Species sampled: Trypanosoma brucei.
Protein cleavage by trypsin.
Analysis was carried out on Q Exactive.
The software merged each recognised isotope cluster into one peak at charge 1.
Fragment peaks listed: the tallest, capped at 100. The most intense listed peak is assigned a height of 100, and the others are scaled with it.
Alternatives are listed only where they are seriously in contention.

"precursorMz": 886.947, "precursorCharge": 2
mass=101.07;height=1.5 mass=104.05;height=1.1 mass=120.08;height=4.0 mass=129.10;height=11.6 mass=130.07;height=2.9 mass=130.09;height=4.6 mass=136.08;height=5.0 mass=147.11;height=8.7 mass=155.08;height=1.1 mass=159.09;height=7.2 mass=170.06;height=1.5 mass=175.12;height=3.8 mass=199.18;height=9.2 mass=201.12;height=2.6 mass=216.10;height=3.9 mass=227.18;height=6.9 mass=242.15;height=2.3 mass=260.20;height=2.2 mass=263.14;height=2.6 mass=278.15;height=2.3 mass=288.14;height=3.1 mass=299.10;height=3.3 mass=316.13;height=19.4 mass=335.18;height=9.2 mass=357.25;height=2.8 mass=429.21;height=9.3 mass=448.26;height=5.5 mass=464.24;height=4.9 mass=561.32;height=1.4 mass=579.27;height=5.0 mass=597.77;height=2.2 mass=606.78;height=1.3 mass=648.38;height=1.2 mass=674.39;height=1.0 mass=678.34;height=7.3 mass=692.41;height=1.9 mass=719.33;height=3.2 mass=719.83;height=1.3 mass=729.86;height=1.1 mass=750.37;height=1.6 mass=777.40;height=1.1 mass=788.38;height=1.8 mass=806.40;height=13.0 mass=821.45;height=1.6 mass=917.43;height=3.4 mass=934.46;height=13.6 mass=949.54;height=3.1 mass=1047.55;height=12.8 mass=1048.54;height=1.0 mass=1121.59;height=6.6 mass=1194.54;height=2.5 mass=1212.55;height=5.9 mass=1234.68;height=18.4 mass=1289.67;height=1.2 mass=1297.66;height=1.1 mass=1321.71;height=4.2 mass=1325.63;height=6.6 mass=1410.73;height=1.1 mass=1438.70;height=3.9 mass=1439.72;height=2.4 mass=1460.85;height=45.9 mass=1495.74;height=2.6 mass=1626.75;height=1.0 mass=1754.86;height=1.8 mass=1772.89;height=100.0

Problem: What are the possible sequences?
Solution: [Gln->pyro-Glu]-QQPDRESTSLSLLGMK [high, 99%]

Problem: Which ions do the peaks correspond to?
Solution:
y1 147.11
y2 278.15
y3 335.18
y4 448.26
y6 648.38
y9 949.54
y12 1321.71
b11 1212.55
b11^2 606.78
b12 1325.63
b14 1495.74
y1-H2O 129.10
y1-NH3 130.09
b11-H2O 1194.54
b11-H2O^2 597.77
precursor 1772.89
immonium Q 101.07
immonium M 104.05

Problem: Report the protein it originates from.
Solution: Transmembrane protein (Tb10.70.3970, Q38BQ1), residues 312 to 327.